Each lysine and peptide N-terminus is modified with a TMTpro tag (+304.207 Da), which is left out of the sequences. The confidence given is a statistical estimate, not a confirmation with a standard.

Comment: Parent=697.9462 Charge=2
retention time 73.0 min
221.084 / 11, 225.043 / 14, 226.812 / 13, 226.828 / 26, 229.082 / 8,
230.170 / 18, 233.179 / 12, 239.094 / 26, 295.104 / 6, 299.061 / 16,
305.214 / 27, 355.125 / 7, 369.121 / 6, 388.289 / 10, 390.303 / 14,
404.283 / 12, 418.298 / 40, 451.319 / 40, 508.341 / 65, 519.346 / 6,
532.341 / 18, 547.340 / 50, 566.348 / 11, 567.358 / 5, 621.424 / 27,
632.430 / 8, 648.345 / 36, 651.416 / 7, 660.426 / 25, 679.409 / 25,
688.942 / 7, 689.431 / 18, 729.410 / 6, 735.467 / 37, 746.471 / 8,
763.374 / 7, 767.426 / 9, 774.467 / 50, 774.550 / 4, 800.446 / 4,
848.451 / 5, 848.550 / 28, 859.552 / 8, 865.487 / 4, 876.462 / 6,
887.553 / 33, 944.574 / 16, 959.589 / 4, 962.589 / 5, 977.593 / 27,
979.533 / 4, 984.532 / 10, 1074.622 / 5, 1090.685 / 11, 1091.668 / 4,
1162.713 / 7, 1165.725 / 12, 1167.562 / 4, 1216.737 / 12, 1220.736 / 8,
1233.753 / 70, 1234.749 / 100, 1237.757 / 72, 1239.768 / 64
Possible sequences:
  IELNIGK [0.65]
  LELNLGK [0.35]
These differ only by I and L, which have the same mass.
Ion assignments under the best match:
221.084 / 11 <?>, 225.043 / 14 <?>, 226.812 / 13 <?>, 226.828 / 26 <?>, 229.082 / 8 <?>,
230.170 / 18 <?>, 233.179 / 12 <?>, 239.094 / 26 <?>, 295.104 / 6 <?>, 299.061 / 16 <?>,
305.214 / 27 <tag ion>, 355.125 / 7 <?>, 369.121 / 6 <?>, 388.289 / 10 <?>, 390.303 / 14 <a1>,
404.283 / 12 <?>, 418.298 / 40 <b1>, 451.319 / 40 <y1>, 508.341 / 65 <y2>, 519.346 / 6 <a2>,
532.341 / 18 <?>, 547.340 / 50 <b2>, 566.348 / 11 <?>, 567.358 / 5 <?>, 621.424 / 27 <y3>,
632.430 / 8 <a3>, 648.345 / 36 <?>, 651.416 / 7 <?>, 660.426 / 25 <b3>, 679.409 / 25 <?>,
688.942 / 7 <p-H2O++>, 689.431 / 18 <p-NH3++>, 729.410 / 6 <?>, 735.467 / 37 <y4>, 746.471 / 8 <a4>,
763.374 / 7 <?>, 767.426 / 9 <?>, 774.467 / 50 <b4>, 774.550 / 4 <?>, 800.446 / 4 <?>,
848.451 / 5 <?>, 848.550 / 28 <y5>, 859.552 / 8 <a5>, 865.487 / 4 <?>, 876.462 / 6 <?>,
887.553 / 33 <b5>, 944.574 / 16 <b6>, 959.589 / 4 <y6-H2O>, 962.589 / 5 <?>, 977.593 / 27 <y6>,
979.533 / 4 <?>, 984.532 / 10 <?>, 1074.622 / 5 <?>, 1090.685 / 11 <?>, 1091.668 / 4 <?>,
1162.713 / 7 <?>, 1165.725 / 12 <?>, 1167.562 / 4 <?>, 1216.737 / 12 <?>, 1220.736 / 8 <?>,
1233.753 / 70 <?>, 1234.749 / 100 <?>, 1237.757 / 72 <?>, 1239.768 / 64 <?>

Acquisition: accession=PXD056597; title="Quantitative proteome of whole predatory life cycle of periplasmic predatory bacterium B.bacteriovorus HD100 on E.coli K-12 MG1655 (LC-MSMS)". The sample was obtained from Bdellovibrio bacteriovorus HD100. The sample: strain: HD100 and K-12 MG1655; material: cell pellet; genotype: wild type; medium: Ca/HEPES buffer. Digestion of the proteins employed trypsin. Instrument for these spectra: Orbitrap Fusion Lumos.